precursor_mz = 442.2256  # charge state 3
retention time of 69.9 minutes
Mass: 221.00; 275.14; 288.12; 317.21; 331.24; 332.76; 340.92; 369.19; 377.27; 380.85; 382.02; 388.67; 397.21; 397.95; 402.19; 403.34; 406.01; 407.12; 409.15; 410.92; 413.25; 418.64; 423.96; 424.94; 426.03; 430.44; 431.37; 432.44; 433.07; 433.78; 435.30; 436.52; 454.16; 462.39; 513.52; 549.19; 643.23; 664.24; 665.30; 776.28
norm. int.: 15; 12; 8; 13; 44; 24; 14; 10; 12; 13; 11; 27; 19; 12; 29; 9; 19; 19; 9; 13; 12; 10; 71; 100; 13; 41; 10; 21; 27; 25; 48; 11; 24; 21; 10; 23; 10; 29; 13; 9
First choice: IRDFEDFNLR
Posterior probability: 99%
Modified residues: none
Chemical formula: C59H89N17O18
Error: -1.6 ppm
Share of listed intensity explained: 24%
Bond coverage: 5 of 9
From protein: Uncharacterized protein (PIBRA_LOCUS1963, A0A9P0SZU2)
Precursor neutral mass: 1323.655 Da
Order not fixed by the main ion series: I1-F4, L9-R10
Peaks accounted for:
mz,ion
288.12,y2 +LR
402.19,y3 +N
549.19,y4 +F
664.24,y5 +D
332.76,y5++
397.21,y6++ +E
331.24,b5++
776.28,b6 +D
403.34,y3 isotope
665.30,y5 isotope

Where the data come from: The sample analysed here came from Pieris rapae rapae. Recorded for this sample: health: wild-caught adult male. Protease for the digest: trypsin. Spectra were acquired by CID fragmentation; the instrument was Orbitrap Fusion Lumos. Low-resolution MS/MS; allow 0.5 m/z on fragment masses.